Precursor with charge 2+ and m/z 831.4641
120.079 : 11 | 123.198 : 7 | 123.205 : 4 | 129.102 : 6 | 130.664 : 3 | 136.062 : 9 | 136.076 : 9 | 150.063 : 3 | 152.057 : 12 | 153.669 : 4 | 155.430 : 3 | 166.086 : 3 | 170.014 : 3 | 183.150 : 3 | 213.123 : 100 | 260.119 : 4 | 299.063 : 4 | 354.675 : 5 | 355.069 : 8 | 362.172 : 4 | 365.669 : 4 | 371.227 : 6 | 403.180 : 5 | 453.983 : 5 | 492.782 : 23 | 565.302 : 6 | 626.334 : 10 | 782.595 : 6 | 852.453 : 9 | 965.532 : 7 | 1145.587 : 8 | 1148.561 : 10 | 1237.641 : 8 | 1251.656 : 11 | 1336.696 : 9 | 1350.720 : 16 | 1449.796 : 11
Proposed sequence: LPPEQLSSLSQAVVPP [high, 90%]
Mods: none
Share of listed intensity explained: 48%
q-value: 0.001
Protein: Signal transducing adapter molecule 1 (STAM, Q92783)
Location: 430-445
Species: Homo sapiens
Precursor neutral mass: 1660.914 Da
Order not fixed by the main ion series: L1-Q5, L6-S8, S10-A12
Explained peaks:
y2 213.123
b5 565.302
b8 852.453
b9 965.532
b12 1251.656
b13 1350.720
b14 1449.796
y13-18 1336.696
a2 183.150

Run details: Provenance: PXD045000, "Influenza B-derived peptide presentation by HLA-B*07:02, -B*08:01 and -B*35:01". Sample from Homo sapiens. No enzymatic digestion preceded the measurement of these peptides. Analysis was carried out on Q Exactive.